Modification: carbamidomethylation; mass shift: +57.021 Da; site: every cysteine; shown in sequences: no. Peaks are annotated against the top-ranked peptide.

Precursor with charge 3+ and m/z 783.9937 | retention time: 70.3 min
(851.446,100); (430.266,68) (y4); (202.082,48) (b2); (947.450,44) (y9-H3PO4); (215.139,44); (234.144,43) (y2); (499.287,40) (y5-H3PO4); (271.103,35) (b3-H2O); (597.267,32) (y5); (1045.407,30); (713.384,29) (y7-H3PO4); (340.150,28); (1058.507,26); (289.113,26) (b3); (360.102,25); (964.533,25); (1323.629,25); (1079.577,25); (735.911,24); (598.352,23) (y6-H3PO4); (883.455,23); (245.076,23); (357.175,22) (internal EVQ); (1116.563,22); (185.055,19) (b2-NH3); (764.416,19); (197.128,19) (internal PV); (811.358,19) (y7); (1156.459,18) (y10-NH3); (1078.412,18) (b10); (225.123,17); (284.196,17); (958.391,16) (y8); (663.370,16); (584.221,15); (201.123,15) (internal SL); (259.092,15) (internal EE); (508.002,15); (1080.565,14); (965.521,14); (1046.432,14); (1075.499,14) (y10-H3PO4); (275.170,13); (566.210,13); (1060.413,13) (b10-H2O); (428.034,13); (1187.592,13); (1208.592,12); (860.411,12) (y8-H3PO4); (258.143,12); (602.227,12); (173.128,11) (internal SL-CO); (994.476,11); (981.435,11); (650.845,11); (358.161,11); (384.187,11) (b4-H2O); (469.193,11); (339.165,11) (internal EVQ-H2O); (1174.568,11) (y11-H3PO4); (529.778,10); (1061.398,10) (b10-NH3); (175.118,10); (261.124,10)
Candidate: SNSLDDSTEEVQSM[Oxidation]DVS[Phospho]PVSK
Reliability: 99%
Calculated monoisotopic mass: 2348.9567 Da | Precursor mass error: +1.1 ppm | Explained intensity: 47% | Backbone bonds with an ion: 8 of 20 | Neutral mass: 2348.959 Da | Stretches of unproven order: S1-N2, L4-E10, V11-S13, D15-V16, P18-V19, S20-K21
Another precursor seems to contribute: ELDEDISTTSSIQK (2+), giving 275.170: y2, 358.161: b3, 602.227: b5, 663.370: y6, 764.416: y7, 851.446: y8, 964.533: y9, 1208.592: y11, 1323.629: y12

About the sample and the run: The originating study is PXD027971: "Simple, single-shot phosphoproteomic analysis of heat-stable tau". The study's record names Macaca mulatta and Rattus norvegicus. Conditions of this sample: material: dorsolateral prefrontal cortex; time: 28.6 years of age; age group: aged; extract: heat-stable fraction, TiO2 phosphopeptide enrichment. Digestion was done with trypsin. Acquisition instrument: Q Exactive.